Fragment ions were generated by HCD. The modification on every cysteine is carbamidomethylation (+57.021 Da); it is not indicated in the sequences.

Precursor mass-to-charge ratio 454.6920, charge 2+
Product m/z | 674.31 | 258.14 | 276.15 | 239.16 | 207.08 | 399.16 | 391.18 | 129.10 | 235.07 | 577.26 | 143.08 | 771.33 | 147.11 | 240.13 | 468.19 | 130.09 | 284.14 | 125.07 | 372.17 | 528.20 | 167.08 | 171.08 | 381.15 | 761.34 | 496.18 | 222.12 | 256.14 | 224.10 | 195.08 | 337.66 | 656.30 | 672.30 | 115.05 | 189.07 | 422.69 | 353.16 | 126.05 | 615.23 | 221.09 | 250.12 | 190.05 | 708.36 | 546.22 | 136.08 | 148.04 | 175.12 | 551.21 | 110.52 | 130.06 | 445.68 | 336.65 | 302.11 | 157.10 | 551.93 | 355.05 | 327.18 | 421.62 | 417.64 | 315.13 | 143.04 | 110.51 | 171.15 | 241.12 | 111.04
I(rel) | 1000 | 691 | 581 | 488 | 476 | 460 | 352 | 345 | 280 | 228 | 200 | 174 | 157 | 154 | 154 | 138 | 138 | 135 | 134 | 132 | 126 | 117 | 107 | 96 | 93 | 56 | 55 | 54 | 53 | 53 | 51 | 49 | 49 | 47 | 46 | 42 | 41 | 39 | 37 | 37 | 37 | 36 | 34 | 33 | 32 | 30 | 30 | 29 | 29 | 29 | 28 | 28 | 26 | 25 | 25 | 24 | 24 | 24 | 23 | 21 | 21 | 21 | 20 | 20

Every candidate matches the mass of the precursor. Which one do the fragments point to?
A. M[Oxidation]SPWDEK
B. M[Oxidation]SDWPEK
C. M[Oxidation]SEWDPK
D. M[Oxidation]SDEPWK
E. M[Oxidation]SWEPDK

(A)

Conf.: confident, 99%
Fragment ions:
| m/z | ion |
|---|---|
| 674.31 | y(5) |
| 258.14 | y(2)-H2O |
| 276.15 | y(2) |
| 207.08 | a(2) |
| 399.16 | int. PWD |
| 391.18 | y(3) |
| 129.10 | y(1)-H2O |
| 235.07 | b(2) |
| 577.26 | y(4) |
| 147.11 | y(1) |
| 130.09 | y(1)-NH3 |
| 284.14 | int. PW |
| 372.17 | y(6)-H2O++ |
| 528.20 | int. PWDE |
| 171.08 | b(2)-CH4SO |
| 761.34 | y(6) |
| 256.14 | int. PW-CO |
| 337.66 | y(5)++ |
| 656.30 | y(5)-H2O |
| 422.69 | parent-CH4SO++ |
| 445.68 | parent-H2O++ |
| 302.11 | int. WD |